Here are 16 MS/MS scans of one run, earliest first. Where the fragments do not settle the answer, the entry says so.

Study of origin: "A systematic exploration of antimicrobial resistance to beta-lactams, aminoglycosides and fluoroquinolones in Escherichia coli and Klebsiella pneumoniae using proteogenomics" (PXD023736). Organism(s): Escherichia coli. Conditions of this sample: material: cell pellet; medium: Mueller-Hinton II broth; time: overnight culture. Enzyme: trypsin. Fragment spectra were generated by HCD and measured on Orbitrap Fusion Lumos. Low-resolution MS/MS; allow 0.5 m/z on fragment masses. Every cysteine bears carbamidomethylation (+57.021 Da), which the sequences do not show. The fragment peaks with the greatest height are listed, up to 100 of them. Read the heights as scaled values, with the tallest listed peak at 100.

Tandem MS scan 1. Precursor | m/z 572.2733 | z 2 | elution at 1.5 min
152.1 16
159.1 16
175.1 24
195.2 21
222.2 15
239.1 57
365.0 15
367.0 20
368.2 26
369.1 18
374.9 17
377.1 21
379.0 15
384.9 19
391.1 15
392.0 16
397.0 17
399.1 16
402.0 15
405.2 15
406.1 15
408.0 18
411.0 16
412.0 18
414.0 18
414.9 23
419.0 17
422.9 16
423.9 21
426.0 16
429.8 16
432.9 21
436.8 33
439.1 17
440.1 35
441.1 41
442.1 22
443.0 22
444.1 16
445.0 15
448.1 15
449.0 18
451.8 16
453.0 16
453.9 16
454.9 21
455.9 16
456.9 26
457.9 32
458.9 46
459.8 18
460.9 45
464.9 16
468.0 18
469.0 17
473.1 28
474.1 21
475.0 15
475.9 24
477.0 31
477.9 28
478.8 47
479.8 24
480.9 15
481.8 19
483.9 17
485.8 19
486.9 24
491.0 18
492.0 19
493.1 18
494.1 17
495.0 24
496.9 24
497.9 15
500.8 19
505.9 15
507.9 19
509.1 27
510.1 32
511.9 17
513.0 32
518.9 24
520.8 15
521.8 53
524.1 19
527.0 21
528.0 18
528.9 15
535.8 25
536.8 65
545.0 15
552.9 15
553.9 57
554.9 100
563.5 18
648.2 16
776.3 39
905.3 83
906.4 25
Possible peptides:
1. THEQTTAAER (toss-up)
Assignments:
* 175.1 = y1 +R
* 648.2 = y6
* 776.3 = y7 +Q
* 905.3 = y8 +E
* 521.8 = y9 2+ +H
* 239.1 = b2 +TH
* 368.2 = b3 +E
* 563.5 = p-H2O 2+
* 906.4 = y8 isotope

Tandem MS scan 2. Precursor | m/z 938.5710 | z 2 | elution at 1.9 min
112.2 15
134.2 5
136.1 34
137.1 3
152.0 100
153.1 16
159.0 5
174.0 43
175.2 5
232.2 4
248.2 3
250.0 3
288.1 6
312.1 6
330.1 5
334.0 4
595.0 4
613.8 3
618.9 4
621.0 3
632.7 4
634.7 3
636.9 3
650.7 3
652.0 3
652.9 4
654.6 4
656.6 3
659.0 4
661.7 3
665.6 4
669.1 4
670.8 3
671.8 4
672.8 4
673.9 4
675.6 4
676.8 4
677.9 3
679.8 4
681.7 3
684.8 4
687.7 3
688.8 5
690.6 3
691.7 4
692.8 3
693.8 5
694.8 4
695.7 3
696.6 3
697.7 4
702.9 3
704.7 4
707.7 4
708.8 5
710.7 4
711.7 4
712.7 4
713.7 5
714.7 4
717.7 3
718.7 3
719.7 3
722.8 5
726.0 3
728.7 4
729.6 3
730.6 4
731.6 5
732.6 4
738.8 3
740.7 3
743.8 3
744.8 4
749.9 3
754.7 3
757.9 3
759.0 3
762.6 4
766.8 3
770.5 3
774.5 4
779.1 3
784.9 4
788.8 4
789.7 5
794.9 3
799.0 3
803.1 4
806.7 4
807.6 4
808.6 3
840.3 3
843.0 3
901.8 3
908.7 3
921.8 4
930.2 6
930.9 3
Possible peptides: unknown

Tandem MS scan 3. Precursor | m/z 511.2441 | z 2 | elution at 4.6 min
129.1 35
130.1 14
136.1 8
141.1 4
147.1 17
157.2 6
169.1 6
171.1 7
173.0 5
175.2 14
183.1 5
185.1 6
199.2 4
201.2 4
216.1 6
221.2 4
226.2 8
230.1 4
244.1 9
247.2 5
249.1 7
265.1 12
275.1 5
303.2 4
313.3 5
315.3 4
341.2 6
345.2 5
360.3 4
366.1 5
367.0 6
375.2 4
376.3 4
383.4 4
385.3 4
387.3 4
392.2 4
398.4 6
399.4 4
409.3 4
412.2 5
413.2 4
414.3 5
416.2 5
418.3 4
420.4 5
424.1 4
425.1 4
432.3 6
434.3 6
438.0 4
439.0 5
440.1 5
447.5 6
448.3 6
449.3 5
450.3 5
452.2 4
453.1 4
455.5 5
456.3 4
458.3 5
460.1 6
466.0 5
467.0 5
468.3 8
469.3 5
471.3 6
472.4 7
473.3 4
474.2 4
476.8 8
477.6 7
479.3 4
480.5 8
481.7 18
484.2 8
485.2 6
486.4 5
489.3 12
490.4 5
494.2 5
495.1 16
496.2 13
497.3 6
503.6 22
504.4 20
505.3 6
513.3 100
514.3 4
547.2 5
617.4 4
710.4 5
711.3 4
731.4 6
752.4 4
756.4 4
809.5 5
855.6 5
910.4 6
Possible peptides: not identified

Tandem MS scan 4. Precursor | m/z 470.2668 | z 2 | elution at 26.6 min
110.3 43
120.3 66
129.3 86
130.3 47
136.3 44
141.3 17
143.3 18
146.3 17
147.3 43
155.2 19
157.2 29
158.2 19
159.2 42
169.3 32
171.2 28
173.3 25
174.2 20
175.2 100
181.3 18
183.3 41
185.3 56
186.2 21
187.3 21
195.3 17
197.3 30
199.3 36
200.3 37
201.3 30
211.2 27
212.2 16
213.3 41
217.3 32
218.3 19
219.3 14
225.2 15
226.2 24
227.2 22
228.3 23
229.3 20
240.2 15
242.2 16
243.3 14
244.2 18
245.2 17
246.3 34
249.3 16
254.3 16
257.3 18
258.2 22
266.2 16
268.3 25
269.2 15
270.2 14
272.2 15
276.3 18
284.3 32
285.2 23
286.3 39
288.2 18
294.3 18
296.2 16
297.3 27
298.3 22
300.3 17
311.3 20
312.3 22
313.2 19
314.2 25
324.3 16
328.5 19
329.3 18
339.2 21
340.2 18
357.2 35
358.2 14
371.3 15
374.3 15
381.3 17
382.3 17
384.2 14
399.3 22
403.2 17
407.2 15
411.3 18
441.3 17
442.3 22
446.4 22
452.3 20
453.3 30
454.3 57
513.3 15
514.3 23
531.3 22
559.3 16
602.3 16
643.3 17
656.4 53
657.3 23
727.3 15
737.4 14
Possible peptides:
1. DPAPISLAR (likely)
Assignments:
* 175.2 = y1 +R
* 246.3 = y2 +A
* 446.4 = y4 +SL
* 656.4 = y6 +PI
* 213.3 = b2 +DP
* 284.3 = b3 +A
* 381.3 = b4 +P
* 157.2 = y1-H2O
* 228.3 = y2-H2O
* 195.3 = b2-H2O
* 266.2 = b3-H2O
* 185.3 = a2
* 657.3 = y6 isotope

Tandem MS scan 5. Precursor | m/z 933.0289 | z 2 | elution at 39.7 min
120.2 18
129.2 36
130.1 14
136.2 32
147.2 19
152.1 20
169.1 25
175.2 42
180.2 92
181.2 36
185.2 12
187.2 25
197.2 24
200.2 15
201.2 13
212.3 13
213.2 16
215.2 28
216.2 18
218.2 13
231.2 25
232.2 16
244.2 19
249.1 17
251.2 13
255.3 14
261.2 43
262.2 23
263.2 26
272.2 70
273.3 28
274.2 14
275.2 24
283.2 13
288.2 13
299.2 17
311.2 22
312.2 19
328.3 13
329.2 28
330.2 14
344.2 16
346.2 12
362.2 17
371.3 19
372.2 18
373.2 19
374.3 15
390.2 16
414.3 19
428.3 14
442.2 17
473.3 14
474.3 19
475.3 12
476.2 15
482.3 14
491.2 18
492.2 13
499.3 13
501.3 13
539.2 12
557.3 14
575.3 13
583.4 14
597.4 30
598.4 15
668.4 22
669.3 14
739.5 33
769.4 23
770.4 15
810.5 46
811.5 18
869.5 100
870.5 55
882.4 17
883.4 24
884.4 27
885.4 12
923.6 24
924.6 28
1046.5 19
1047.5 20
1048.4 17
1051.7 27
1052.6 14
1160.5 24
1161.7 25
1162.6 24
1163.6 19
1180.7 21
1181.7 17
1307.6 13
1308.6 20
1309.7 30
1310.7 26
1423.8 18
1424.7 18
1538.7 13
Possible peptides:
1. SRRNQPMLLVDIAVPR (very likely)
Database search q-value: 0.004; Protein match: Glutamyl-tRNA reductase (hemA, P0A6X2); Order not fixed by the main ion series: S1-R2, R3-P6, M7-L9, V10-I12
Assignments:
* 175.2 = y1 +R
* 272.2 = y2 +P
* 371.3 = y3 +V
* 769.4 = y7
* 244.2 = b2 +SR
* 739.5 = b6
* 1423.8 = b12
* 442.2 = y4 or y8 2+
* 770.4 = y7 isotope
* 1424.7 = b12 isotope

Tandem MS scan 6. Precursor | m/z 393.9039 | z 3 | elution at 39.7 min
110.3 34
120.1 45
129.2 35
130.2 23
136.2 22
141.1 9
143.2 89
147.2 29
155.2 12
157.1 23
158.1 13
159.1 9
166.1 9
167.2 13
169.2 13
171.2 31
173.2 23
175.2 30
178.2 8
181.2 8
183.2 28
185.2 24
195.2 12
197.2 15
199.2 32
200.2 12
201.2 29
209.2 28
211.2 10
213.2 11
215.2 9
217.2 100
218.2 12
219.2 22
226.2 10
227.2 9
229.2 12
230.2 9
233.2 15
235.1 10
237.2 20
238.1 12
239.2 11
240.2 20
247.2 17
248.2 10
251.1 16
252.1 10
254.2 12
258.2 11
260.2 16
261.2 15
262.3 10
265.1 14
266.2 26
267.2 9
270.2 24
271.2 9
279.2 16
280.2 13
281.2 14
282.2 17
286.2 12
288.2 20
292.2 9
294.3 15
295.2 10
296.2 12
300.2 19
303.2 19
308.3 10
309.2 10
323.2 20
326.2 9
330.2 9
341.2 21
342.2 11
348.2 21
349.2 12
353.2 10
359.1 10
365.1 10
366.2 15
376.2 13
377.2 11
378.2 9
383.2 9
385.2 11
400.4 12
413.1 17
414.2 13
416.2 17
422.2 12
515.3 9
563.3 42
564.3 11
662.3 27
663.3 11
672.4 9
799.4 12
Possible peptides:
1. GIPIHVFIAGR (likely)
Assignments:
* 175.2 = y1 +R
* 303.2 = y3 +AG
* 416.2 = y4 +I
* 563.3 = y5 +F
* 282.2 = y5 2+
* 662.3 = y6 +V
* 799.4 = y7 +H
* 400.4 = y7 2+
* 171.2 = b2 +GI
* 309.2 = b6 2+
* 143.2 = a2
* 240.2 = a3
* 110.3 = immonium H
* 120.1 = immonium F
* 564.3 = y5 isotope
* 663.3 = y6 isotope

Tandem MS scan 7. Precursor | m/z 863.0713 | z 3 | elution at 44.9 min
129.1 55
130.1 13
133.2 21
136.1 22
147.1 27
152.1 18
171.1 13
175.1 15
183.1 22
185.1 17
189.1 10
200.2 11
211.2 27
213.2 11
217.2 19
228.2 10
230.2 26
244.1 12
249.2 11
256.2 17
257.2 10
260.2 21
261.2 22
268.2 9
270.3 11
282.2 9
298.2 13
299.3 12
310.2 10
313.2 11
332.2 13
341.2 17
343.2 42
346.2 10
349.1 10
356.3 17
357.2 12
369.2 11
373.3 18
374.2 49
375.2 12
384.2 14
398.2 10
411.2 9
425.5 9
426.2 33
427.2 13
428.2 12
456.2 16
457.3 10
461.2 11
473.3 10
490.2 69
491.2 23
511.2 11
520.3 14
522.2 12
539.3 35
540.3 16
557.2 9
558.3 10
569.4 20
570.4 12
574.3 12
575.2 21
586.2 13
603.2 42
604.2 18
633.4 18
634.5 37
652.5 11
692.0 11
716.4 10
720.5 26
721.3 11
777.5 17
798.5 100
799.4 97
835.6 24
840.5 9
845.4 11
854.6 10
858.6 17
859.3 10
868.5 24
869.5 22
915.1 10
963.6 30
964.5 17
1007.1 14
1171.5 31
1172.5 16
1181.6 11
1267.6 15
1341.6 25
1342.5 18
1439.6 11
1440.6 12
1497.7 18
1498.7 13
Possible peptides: no reliable match

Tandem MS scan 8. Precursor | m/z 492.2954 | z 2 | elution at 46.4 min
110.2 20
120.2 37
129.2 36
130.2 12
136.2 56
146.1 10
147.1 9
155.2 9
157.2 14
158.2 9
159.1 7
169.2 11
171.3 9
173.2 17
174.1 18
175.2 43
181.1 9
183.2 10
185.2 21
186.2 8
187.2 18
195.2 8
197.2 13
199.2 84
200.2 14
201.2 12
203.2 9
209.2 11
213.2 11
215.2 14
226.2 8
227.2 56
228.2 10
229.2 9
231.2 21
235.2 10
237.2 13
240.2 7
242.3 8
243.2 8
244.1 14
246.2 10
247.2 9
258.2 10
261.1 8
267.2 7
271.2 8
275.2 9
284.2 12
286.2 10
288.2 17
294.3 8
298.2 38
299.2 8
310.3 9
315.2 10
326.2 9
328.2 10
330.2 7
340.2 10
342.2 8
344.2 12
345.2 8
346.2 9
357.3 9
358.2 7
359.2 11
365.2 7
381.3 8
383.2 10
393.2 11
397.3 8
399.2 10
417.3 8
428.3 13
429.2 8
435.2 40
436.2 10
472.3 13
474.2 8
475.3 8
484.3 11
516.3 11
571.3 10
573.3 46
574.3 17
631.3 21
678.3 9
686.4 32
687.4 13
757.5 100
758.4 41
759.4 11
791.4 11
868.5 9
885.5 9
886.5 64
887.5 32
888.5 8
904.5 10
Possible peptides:
1. ILNFHLAR (long shot)
Assignments:
* 175.2 = y1 +R
* 246.2 = y2 +A
* 359.2 = y3 +L
* 757.5 = y6 +NFH
* 227.2 = b2 +IL
* 157.2 = y1-H2O
* 342.2 = y3-NH3
* 209.2 = b2-H2O
* 791.4 = b7-H2O
* 199.2 = a2
* 110.2 = immonium H
* 120.2 = immonium F
* 758.4 = y6 isotope

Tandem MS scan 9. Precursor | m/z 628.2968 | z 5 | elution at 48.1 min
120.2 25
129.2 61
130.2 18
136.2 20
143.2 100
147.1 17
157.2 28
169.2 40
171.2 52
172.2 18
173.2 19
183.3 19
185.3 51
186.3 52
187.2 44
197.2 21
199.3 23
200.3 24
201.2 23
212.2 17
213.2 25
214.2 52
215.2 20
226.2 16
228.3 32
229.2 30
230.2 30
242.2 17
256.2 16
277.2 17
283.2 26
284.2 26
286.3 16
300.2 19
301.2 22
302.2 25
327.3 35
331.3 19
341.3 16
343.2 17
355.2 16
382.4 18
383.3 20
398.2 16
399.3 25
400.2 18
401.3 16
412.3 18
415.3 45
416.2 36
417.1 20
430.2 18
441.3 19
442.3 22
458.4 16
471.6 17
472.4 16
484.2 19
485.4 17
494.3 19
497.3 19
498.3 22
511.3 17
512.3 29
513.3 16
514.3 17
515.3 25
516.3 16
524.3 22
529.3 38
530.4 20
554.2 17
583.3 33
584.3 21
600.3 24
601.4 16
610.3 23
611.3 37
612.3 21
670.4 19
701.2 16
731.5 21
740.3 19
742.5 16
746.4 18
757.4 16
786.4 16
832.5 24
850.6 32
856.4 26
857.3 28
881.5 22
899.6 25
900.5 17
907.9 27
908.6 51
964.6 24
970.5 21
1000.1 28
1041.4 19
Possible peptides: unassigned

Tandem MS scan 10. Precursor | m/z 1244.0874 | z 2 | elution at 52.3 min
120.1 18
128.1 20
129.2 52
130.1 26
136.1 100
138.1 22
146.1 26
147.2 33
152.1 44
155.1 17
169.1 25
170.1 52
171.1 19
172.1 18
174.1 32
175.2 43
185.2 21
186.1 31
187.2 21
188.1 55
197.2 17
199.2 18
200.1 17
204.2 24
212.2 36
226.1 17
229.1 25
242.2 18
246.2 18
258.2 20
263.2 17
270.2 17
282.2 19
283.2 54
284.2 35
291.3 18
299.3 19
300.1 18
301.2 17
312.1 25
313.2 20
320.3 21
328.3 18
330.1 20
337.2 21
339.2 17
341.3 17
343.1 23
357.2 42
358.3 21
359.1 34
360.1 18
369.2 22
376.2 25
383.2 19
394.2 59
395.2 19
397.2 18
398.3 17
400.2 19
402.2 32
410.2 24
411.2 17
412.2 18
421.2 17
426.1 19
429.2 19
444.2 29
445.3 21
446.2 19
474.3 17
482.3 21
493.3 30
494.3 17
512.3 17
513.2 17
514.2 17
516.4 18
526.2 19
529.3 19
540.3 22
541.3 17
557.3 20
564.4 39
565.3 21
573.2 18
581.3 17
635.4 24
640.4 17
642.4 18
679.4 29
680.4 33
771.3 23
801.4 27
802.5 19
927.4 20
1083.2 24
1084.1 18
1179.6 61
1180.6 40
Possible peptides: unidentified

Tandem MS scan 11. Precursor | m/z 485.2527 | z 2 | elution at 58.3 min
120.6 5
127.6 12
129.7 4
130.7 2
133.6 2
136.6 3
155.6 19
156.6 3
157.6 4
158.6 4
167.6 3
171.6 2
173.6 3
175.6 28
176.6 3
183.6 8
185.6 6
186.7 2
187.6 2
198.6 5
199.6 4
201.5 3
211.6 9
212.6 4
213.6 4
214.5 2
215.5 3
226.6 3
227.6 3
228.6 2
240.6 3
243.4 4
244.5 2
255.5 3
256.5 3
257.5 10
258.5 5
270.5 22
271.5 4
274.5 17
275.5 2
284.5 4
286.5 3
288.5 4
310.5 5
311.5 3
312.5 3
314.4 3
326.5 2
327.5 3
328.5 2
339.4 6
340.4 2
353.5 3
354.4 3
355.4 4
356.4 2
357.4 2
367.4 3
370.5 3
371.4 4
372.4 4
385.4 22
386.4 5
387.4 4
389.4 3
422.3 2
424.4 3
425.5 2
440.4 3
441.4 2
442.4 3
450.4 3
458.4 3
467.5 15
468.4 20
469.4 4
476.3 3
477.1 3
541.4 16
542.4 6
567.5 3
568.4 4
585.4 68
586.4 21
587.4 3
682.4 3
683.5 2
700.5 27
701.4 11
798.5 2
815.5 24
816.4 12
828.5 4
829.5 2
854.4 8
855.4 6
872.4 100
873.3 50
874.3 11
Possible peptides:
1. [Acetyl]-MPWQPLR (long shot)
Assignments:
* 288.5 = y2 +LR
* 385.4 = y3 +P
* 257.5 = y4 2+ +Q
* 585.4 = b4
* 270.5 = y2-H2O
* 567.5 = b4-H2O
* 386.4 = y3 isotope
* 586.4 = b4 isotope

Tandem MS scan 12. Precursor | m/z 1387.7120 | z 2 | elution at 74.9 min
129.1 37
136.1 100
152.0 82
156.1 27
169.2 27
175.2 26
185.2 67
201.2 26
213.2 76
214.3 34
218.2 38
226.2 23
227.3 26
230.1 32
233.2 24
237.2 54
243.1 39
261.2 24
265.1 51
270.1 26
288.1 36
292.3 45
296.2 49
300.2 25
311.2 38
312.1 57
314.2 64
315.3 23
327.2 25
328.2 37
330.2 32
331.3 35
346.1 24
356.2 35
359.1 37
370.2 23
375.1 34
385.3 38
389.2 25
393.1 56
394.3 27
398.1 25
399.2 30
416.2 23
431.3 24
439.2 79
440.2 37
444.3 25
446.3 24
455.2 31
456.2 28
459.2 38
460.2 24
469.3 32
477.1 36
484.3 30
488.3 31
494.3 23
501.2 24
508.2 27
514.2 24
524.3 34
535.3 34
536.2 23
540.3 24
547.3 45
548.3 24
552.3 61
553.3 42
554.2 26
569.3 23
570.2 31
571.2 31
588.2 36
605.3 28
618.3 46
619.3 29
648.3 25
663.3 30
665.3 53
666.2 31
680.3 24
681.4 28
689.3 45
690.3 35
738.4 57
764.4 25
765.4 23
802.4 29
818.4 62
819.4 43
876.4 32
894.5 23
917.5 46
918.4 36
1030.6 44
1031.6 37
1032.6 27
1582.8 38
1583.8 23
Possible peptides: not identified

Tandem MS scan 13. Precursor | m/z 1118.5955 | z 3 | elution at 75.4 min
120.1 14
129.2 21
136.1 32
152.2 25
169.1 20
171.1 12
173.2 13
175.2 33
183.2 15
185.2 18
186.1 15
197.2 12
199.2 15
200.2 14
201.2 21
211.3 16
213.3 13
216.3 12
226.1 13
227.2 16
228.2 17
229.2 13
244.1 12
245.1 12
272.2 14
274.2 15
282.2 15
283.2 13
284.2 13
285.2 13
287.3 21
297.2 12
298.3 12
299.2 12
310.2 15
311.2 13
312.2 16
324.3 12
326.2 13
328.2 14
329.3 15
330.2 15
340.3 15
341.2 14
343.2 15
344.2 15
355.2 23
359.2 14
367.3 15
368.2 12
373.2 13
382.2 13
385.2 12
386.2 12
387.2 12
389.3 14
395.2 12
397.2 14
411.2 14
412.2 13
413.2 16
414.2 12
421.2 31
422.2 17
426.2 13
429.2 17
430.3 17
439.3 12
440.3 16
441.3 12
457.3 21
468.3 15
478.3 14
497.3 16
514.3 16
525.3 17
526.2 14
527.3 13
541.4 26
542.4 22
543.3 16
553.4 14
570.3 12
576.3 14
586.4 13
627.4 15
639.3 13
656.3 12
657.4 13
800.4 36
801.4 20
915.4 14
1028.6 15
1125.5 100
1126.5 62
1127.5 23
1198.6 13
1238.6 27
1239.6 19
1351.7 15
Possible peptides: unknown

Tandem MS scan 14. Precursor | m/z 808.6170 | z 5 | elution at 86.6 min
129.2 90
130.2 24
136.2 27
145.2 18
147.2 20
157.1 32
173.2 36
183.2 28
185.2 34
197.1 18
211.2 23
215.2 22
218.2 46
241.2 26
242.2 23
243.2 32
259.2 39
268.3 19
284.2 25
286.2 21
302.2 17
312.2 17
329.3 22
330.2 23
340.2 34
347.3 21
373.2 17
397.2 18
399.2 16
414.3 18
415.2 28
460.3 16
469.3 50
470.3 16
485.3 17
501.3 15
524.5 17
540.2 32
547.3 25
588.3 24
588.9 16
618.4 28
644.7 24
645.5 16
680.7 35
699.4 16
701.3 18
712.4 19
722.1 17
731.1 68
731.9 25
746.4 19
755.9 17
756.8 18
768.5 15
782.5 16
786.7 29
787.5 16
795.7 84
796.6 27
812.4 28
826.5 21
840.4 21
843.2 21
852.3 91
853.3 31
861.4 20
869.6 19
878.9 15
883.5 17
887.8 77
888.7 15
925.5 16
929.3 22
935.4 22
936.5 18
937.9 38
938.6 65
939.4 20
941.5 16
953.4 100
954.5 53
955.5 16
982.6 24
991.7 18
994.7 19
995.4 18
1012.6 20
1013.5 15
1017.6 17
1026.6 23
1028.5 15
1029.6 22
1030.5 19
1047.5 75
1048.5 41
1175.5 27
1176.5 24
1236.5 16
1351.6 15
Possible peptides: no reliable match

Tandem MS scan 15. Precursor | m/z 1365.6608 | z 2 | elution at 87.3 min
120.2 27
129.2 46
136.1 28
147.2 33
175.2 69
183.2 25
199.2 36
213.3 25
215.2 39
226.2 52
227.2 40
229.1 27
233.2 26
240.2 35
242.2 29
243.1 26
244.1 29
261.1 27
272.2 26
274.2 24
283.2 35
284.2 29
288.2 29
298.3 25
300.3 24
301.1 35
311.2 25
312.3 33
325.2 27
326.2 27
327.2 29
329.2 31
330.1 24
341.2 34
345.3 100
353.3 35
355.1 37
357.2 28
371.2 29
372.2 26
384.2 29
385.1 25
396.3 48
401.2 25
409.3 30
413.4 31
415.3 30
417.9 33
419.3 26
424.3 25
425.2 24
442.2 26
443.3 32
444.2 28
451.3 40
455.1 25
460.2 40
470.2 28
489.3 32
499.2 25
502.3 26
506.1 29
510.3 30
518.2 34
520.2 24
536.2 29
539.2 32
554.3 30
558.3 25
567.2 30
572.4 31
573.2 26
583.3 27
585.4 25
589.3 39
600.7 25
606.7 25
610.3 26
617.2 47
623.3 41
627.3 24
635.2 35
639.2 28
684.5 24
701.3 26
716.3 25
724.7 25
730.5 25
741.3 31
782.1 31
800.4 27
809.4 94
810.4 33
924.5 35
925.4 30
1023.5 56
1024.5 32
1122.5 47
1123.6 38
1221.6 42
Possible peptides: no reliable match

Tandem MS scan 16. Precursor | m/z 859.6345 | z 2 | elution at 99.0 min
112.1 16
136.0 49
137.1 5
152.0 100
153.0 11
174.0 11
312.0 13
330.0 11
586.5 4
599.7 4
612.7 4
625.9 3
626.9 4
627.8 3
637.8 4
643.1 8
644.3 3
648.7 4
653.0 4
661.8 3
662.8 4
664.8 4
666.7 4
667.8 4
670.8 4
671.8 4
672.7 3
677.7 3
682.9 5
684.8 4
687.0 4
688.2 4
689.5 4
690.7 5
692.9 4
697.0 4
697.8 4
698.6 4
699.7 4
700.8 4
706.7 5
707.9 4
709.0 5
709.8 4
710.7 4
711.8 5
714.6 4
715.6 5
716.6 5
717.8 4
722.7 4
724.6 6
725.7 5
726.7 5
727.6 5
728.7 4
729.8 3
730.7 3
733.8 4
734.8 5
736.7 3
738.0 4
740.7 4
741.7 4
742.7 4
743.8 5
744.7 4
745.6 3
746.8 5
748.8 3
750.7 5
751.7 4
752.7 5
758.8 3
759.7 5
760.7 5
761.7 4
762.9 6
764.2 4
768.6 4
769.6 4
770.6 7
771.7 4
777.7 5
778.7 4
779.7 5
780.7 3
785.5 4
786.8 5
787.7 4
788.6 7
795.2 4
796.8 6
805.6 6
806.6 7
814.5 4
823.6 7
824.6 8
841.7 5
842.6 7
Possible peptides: no peptide assigned